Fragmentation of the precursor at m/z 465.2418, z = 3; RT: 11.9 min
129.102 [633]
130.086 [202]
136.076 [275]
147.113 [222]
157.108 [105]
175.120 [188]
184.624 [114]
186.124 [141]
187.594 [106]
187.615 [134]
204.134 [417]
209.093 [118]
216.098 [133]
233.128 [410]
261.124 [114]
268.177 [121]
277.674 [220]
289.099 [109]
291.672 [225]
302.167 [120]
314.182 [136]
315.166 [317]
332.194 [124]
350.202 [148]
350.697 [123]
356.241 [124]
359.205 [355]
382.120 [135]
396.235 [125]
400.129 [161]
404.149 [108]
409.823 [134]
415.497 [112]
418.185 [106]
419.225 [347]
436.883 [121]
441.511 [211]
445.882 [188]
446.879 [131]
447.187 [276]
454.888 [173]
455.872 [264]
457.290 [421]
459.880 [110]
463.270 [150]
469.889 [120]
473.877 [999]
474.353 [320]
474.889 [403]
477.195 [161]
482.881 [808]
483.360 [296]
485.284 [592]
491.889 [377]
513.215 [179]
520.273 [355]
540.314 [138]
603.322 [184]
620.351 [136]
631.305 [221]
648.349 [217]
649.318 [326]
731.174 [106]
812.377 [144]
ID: RKAEPYETSQGK
Confidence in the match: 0.99
Could also be: none close
Formula: C59H96N18O21
Monoisotopic mass: 1392.6997 Da
Explained intensity: 36%
Cleavages seen: 9 of 11
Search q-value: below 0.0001
From protein: Serine/threonine-protein kinase tousled-like 2 (TLK2, Q86UE8)
Protein's organism: Homo sapiens
Neutral mass: 1392.704 Da
Order not shown by the fragments: R1-A3
Identified fragments:
| m/z | ion |
|---|---|
| 147.113 | y1 |
| 204.134 | y2 |
| 332.194 | y3 |
| 419.225 | y4 |
| 520.273 | y5 |
| 649.318 | y6 |
| 812.377 | y7 |
| 356.241 | b3 |
| 485.284 | b4 |
| 291.672 | b5²⁺ |
| 129.102 | y1-H2O |
| 130.086 | y1-NH3 |
| 186.124 | y2-H2O |
| 314.182 | y3-H2O |
| 315.166 | y3-NH3 |
| 631.305 | y6-H2O |
| 268.177 | b2-NH3 |
| 457.290 | a4 |
| 136.076 | imm(Y) |

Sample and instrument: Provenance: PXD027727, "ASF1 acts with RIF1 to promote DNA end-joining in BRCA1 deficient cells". Sample species: Homo sapiens. The proteins were cleaved with trypsin. For these measurements the instrument was Q Exactive HF and fragmentation was done by HCD.